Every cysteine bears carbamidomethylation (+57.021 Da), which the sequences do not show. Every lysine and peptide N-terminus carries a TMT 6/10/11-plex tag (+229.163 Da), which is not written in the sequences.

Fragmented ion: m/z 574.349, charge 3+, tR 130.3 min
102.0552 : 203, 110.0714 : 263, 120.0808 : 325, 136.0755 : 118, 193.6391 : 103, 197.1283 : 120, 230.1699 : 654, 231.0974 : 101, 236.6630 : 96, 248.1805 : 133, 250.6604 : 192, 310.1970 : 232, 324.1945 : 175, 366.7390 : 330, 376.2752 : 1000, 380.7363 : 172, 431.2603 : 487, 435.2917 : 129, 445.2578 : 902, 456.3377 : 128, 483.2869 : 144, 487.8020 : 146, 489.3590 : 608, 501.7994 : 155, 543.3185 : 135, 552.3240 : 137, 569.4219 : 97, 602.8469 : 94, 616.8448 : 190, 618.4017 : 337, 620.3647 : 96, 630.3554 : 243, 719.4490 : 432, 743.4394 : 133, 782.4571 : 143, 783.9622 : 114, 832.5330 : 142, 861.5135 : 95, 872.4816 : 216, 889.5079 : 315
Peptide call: RNFLELTELK (prob. 99%)
Formula: C73[13C]8H135N17[15N]2O21 | Calculated mass: 1720.0289 Da | Matched intensity: 72% | Backbone bonds with an ion: 9 of 9 | Source protein: V-type proton ATPase 116 kDa subunit a 1 (Atp6v0a1, Q9Z1G4) | Species: Mus musculus
Peak labels:
102.0552: imm(E)
120.0808: imm(F)
193.6391: b1++
230.1699: intact tag
231.0974: int. TE
250.6604: b2++
324.1945: b3++
376.2752: y1
380.7363: b4++
445.2578: b5++
483.2869: b2-NH3
489.3590: y2
501.7994: b6++
543.3185: b7-H2O++
552.3240: b7++
616.8448: b8++
618.4017: y3
630.3554: b3-NH3
719.4490: y4
743.4394: b4-NH3
832.5330: y5
861.5135: a5
872.4816: b5-NH3
889.5079: b5

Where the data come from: Material from Mus musculus was analysed. Sample details: material: primary lung fibroblasts; tmt channels: control, hypoosmotic, hyperosmotic, low temperature, high temperature (duplicates) mixed in one run. Cleavage enzyme: trypsin. The spectra come from Q Exactive, and fragmentation was by HCD.